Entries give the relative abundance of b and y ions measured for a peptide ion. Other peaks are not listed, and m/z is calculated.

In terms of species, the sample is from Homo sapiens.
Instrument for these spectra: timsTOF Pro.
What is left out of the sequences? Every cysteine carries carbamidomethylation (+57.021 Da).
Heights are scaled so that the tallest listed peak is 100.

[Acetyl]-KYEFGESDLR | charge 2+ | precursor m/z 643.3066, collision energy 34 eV
[1115.500:14] = y9
[998.410:28] = b8
[952.437:71] = y8
[883.383:24] = b7
[823.394:37] = y7
[796.351:19] = b6
[676.326:35] = y6
[667.309:15] = b5
[619.305:34] = y5
[610.287:18] = b4
[490.262:26] = y4
[463.219:48] = b3
[403.230:47] = y3
[334.176:31] = b2
[288.203:100] = y2

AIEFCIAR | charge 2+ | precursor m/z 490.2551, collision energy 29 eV
[795.382:100] = y6
[666.339:68] = y5
[621.270:12] = b5
[519.271:50] = y4
[461.239:20] = b4
[359.240:16] = y3
[314.171:21] = b3
[246.156:8] = y2

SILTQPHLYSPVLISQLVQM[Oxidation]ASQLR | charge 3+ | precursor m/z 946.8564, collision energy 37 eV
[1449.810:20] = b13
[1336.726:18] = b12
[1332.725:7] = b24++
[1276.668:61] = y11
[1276.183:38] = b23++
[1212.657:47] = y21++
[1189.636:27] = y10
[1061.577:29] = y9
[1059.602:77] = b19++
[1053.573:18] = b9
[995.572:7] = b18++
[948.493:15] = y8
[946.038:34] = b17++
[890.509:43] = b8
[849.982:47] = y15++
[849.425:57] = y7
[825.467:51] = b15++
[781.951:49] = b14++
[725.409:8] = b13++
[721.366:44] = y6
[695.380:46] = y12++
[668.867:62] = b12++
[640.366:35] = b6
[638.838:35] = y11++
[619.332:66] = b11++
[574.331:41] = y5
[543.314:79] = b5
[531.292:39] = y9++
[527.290:34] = b9++
[503.294:39] = y4
[474.750:49] = y8++
[425.216:51] = y7++
[416.262:45] = y3
[314.207:38] = b3
[288.203:100] = y2

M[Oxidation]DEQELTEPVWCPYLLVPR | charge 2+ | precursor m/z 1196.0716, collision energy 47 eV
[1399.755:20] = y11
[1203.634:33] = y9
[1017.555:45] = y8
[992.388:37] = b8
[863.345:41] = b7
[857.524:19] = y7
[762.297:37] = b6
[649.213:20] = b5
[520.171:41] = b4
[484.324:45] = y4
[371.240:100] = y3
[272.172:50] = y2

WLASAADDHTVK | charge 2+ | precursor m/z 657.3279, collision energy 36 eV
[1127.569:34] = y11
[1014.485:100] = y10
[967.427:7] = b9
[943.448:80] = y9
[856.416:25] = y8
[785.379:21] = y7
[715.341:53] = b7
[714.342:79] = y6
[599.315:23] = y5
[484.288:58] = y4
[458.240:36] = b4
[371.208:61] = b3
[347.229:31] = y3
[300.171:50] = b2
[246.181:19] = y2

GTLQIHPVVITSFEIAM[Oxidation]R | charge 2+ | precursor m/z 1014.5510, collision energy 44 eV
[1628.883:8] = y14
[1515.799:19] = y13
[1378.740:19] = y12
[1246.715:41] = b12
[1182.619:31] = y10
[1159.683:45] = b11
[1083.550:21] = y9
[1058.636:9] = b10
[970.466:23] = y8
[869.419:19] = y7
[782.387:58] = y6
[747.415:19] = b7
[650.362:65] = b6
[635.318:34] = y5
[513.303:78] = b5
[506.276:35] = y4
[400.219:45] = b4
[393.191:100] = y3
[322.154:60] = y2

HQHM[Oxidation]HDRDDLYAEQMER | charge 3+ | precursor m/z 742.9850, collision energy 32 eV
[1154.515:26] = y9
[1039.488:7] = y8
[981.415:17] = y15++
[763.340:44] = y6
[713.325:100] = y11++
[692.303:39] = y5
[651.276:43] = b10++
[594.734:42] = b9++
[563.261:7] = y4
[403.184:17] = b3

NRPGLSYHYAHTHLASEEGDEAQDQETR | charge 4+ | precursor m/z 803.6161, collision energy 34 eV
[1296.623:16] = b11
[1277.524:23] = y11
[1218.552:23] = b22++
[1159.564:33] = b10
[1148.481:6] = y10
[1143.997:21] = y20++
[1118.512:28] = b20++
[1091.460:24] = y9
[1062.465:33] = y19++
[1060.999:21] = b19++
[1032.488:27] = b18++
[976.433:22] = y8
[967.966:31] = b17++
[958.417:6] = y17++
[925.464:14] = b8
[847.390:54] = y7
[839.364:57] = y15++
[824.411:25] = b14++
[788.405:39] = b7
[782.822:39] = y14++
[776.353:38] = y6
[767.869:41] = b13++
[703.787:53] = y12++
[699.339:52] = b12++
[648.815:47] = b11++
[648.295:100] = y5
[639.266:45] = y11++
[625.342:39] = b6
[544.767:40] = b9++
[538.310:16] = b5
[533.268:37] = y4
[463.236:81] = b8++
[405.209:38] = y3
[388.680:27] = y6++
[271.151:46] = b2

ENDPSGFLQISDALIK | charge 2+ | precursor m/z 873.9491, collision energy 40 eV
[1503.805:18] = y14
[1388.778:19] = y13
[1291.726:10] = y12
[1204.694:69] = y11
[1188.553:9] = b11
[1147.672:62] = y10
[1101.521:37] = b10
[1000.604:44] = y9
[887.520:81] = y8
[860.378:19] = b8
[759.461:53] = y7
[747.294:100] = b7
[646.377:58] = y6
[600.226:35] = b6
[559.345:35] = y5
[543.205:42] = b5
[456.173:61] = b4
[444.318:39] = y4
[373.281:29] = y3
[359.120:33] = b3
[260.197:72] = y2
[244.093:58] = b2

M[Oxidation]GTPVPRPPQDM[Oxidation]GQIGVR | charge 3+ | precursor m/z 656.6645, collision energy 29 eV
[1213.599:6] = y11
[910.975:18] = y17++
[891.435:13] = y8
[882.465:47] = y16++
[831.941:100] = y15++
[819.392:16] = b15++
[783.414:12] = y14++
[776.408:4] = y7
[755.387:3] = b7
[733.880:34] = y13++
[685.354:18] = y12++
[607.303:19] = y11++
[502.233:17] = b5
[403.165:7] = b4
[306.112:42] = b3

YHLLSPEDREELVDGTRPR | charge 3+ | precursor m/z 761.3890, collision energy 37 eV
[1482.722:21] = b12
[1005.998:12] = b17++
[991.519:82] = y17++
[934.977:38] = y16++
[913.521:41] = y8
[878.435:75] = y15++
[848.912:31] = b14++
[834.919:41] = y14++
[786.392:27] = y13++
[741.865:12] = b12++
[721.871:50] = y12++
[701.369:29] = y6
[685.323:35] = b11++
[664.357:64] = y11++
[620.801:35] = b10++
[614.330:33] = b5
[586.342:60] = y5
[527.298:40] = b4
[457.264:35] = y8++
[414.214:76] = b3
[356.195:25] = b6++
[301.130:100] = b2
[293.675:43] = y5++
[272.172:11] = y2

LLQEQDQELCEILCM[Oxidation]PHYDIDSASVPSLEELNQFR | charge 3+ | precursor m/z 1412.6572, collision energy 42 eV
[1502.672:70] = b25++
[1418.727:44] = y12
[1374.104:84] = b22++
[1312.591:76] = y22++
[1257.578:57] = b10
[1232.627:60] = y10
[1232.576:86] = y21++
[1159.058:78] = y20++
[1135.574:16] = y9
[1097.547:78] = b9
[984.463:92] = b8
[855.421:46] = b7
[727.362:60] = b6
[612.335:95] = b5
[484.277:78] = b4
[450.246:48] = y3
[355.234:100] = b3